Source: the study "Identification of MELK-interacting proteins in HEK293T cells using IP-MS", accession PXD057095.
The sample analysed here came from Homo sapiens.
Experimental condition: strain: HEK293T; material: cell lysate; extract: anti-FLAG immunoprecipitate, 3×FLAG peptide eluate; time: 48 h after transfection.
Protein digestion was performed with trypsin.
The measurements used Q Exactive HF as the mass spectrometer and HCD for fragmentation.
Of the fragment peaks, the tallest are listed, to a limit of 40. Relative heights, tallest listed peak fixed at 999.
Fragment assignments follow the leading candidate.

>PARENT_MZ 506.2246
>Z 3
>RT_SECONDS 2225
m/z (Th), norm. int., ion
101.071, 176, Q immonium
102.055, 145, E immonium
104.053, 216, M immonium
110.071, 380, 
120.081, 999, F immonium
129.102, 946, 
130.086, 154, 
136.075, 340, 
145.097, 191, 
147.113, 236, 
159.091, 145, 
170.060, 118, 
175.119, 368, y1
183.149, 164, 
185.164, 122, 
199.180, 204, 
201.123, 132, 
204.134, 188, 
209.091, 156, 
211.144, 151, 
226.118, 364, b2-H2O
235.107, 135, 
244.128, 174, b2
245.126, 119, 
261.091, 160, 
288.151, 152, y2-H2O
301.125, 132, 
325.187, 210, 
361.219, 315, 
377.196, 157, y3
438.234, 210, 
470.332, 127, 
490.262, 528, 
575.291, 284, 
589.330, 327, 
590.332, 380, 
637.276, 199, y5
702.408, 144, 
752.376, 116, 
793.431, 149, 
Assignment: KDMFQETMEAMR (0.55)
Precursor neutral mass: 1515.652 Da